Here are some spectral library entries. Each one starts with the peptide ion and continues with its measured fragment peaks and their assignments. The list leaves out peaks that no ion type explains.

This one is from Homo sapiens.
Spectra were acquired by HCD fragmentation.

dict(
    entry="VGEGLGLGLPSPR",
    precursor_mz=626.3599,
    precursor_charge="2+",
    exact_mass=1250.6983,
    mz_array=[129.103,157.098,158.092,175.120,187.072,244.095,255.146,272.172,456.259,495.257,569.347,739.448,796.471,909.564,966.585],
    intensity_array=[0.087,0.067,0.035,0.041,0.189,0.223,0.116,0.067,0.605,0.109,0.075,0.246,1.000,0.066,0.200],
    annotation=["a2","b2","y1-NH3","y1","internal-GE","internal-GEG","y2-NH3","y2","y4","b6-H2O","y5","y7","b9","y9","y10"]
)
Match probability: 99%

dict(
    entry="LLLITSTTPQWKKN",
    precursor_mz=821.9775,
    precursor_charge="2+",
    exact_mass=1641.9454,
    mz_array=[159.090,199.181,227.175,328.224,340.259,389.250,441.306,575.329,800.441,901.482,1002.539,1089.559,1090.554,1190.623,1303.690],
    intensity_array=[0.045,0.421,1.000,0.082,0.565,0.116,0.055,0.076,0.521,0.102,0.085,0.258,0.260,0.617,0.117],
    annotation=["imm W","a2","b2","internal-LIT","b3","y3","internal-LLIT","y4","y6","y7","y8","y9","y9 13C","y10","y11"]
)
Match probability: 99%

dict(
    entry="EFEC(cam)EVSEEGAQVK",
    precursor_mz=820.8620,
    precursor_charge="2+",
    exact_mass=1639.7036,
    mz_array=[102.056,120.081,129.066,129.103,133.044,147.114,228.135,229.119,246.182,249.125,257.125,258.110,259.109,262.087,272.071,277.120,290.082,356.231,357.215,374.242,386.169,388.152,401.115,406.163,419.125,445.279,502.301,631.345,760.388,847.421,946.489,1057.523,1075.531,1235.564,1364.608],
    intensity_array=[0.239,0.183,0.083,0.067,0.187,0.144,0.086,0.072,0.130,0.642,0.071,0.132,0.329,0.099,0.196,0.273,0.459,0.070,0.104,0.129,0.077,0.197,0.153,0.082,0.114,0.074,0.292,0.208,0.197,1.000,0.454,0.073,0.243,0.238,0.087],
    annotation=["a1","imm F","internal-GA","y1-H2O","imm C(cam)","y1","internal-QV","internal-EV","y2","a2","internal-GAQ","internal-EGA","b2-H2O","internal-EC(cam)-CO","internal-EC(cam)-H2O","b2","internal-EC(cam)","y3-H2O","y3-NH3","y3","internal-EGAQ","b3-H2O","internal-EC(cam)E-H2O","b3","internal-EC(cam)E","y4","y5","y6","y7","y8","y9","y10-H2O","y10","y11","y12"]
)
Match probability: 99%

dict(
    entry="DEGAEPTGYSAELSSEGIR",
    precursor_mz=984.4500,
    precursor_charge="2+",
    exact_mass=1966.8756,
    mz_array=[245.079,302.100,373.136,502.174,733.863,761.416,961.510,1048.526,1268.606,1369.639,1466.719],
    intensity_array=[0.101,0.613,0.516,0.148,0.815,0.221,0.159,0.624,0.257,0.172,1.000],
    annotation=["b2","b3","b4","b5","y14(2+)","y7","y9","y10","y12","y13","y14"]
)
Match probability: 99%

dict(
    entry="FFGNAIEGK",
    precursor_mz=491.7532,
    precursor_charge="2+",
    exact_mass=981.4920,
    mz_array=[102.055,120.081,129.102,130.086,147.113,172.071,186.124,204.134,215.139,243.109,243.135,267.149,295.144,315.166,333.177,356.193,390.176,446.263,517.300,631.345,688.362,835.430],
    intensity_array=[0.050,1.000,0.153,0.111,0.143,0.025,0.021,0.093,0.027,0.107,0.034,0.240,0.025,0.077,0.098,0.024,0.028,0.040,0.027,0.018,0.185,0.069],
    annotation=["imm E","imm F","y1-H2O","y1-NH3","y1","internal-GN","y2-H2O","y2","internal-IE-CO","internal-GNA","internal-IE","a2","b2","y3-H2O","y3","internal-GNAI","internal-FGNA","y4","y5","y6","y7","y8"]
)
Match probability: 99%

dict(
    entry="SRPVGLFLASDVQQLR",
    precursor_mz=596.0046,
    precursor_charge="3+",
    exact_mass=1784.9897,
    mz_array=[120.081,157.134,158.093,169.134,175.119,185.128,197.129,200.139,228.135,233.165,244.139,261.160,271.176,288.203,367.234,379.219,416.262,435.765,497.283,527.297,544.321,582.374,610.368,643.390,729.442,757.436,842.529,845.446,870.521,898.474,916.485,1143.622],
    intensity_array=[0.682,0.283,0.071,0.174,0.478,0.166,0.128,0.067,0.067,0.127,0.067,0.074,0.082,0.217,0.081,0.075,0.211,0.076,0.153,0.093,0.498,0.184,0.555,0.561,0.292,1.000,0.115,0.497,0.191,0.106,0.332,0.071],
    annotation=["imm F","internal-LA-CO","y1-NH3","internal-PV-CO","y1","internal-LA","internal-PV","internal-VQ-CO","internal-VQ","internal-LF-CO","b2","internal-LF","y2-NH3","y2","internal-PVGL","b7(2+)","y3","b8(2+)","b5","y4-NH3","y4","a6","b6","y5","a7","b7","a8","y7","b8","y8-H2O","y8","b11"]
)
Match probability: 99%